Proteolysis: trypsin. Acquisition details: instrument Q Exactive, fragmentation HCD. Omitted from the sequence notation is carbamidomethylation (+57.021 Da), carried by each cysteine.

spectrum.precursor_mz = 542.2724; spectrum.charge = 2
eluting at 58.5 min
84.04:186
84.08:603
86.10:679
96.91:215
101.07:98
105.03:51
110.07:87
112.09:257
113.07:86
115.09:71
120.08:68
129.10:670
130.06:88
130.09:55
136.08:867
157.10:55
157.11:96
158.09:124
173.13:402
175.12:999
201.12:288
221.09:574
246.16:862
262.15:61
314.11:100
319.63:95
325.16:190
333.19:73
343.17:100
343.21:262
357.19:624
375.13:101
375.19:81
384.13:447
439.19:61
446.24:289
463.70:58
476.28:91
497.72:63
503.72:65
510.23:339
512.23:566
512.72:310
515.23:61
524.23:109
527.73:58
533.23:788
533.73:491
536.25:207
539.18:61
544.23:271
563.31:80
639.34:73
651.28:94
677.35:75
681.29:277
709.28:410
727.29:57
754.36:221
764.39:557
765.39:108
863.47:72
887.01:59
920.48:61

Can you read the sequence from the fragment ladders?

Taking the precursor at m/z 542.2724 with its charge of 2+, we get a neutral mass of 1082.530 Da.

Reading from the C-terminal end, the y series starts at water plus a proton (19.018):
y1 175.12: +156.10 = R
y2 262.15: +87.03 = S
y4 476.28: +214.13 = tentatively L/I + T, order unknown
y5 563.31: +87.03 = S
y6 677.35: +114.04 = N
y7 764.39: +87.04 = S
y8 863.47: +99.08 = V
y9 920.48: +57.01 = G
Last y ion to whole peptide (MH+): 163.06 = Y

These singly charged ions give only part of the sequence: YGVSNS<gap 214.13>SR.

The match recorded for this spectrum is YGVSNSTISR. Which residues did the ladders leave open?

TI weighs 214.132, for the gap of 214.13.
Total: 1082.536 Da calculated, 1082.530 Da from the precursor.

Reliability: probable, 90%
Identified fragments:
- 86.10: L/I immonium
- 112.09: R-NH3 immonium
- 136.08: Y immonium
- 157.11: y(1)-H2O
- 158.09: y(1)-NH3
- 175.12: y(1)
- 221.09: b(2)
- 262.15: y(2)
- 476.28: y(4)
- 563.31: y(5)
- 677.35: y(6)
- 764.39: y(7)
- 863.47: y(8)
- 920.48: y(9)